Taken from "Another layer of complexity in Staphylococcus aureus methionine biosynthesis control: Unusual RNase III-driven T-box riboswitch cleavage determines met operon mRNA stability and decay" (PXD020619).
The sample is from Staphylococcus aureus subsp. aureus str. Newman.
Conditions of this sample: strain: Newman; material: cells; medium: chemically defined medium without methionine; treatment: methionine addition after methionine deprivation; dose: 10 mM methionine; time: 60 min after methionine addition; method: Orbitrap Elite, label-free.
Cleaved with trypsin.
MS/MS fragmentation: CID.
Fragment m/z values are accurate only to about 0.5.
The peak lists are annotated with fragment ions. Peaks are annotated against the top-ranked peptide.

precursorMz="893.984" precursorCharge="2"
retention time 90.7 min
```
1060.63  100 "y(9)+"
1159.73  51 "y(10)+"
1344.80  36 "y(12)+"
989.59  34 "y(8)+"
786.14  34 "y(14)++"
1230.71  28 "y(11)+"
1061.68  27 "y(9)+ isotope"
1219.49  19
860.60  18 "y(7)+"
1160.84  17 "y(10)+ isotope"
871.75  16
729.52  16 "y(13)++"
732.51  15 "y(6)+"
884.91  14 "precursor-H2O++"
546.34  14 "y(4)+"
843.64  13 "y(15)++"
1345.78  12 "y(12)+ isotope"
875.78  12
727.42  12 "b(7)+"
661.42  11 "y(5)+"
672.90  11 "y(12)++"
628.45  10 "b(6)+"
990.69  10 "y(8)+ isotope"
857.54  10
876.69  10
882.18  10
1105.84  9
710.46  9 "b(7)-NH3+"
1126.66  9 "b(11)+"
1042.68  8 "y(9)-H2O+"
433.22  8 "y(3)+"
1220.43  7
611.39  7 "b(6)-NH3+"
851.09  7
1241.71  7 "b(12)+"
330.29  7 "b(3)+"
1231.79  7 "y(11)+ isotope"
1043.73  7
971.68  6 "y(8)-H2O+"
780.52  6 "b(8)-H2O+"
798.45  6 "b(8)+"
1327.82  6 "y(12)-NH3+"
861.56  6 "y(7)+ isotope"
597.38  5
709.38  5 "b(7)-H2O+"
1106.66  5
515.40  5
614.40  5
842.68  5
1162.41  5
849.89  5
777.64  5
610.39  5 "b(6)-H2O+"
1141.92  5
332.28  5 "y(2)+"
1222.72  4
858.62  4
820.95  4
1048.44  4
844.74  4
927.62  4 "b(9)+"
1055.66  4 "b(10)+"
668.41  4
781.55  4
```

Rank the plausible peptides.
1) TDLINAVAEQADLTK[+57.0215]K | high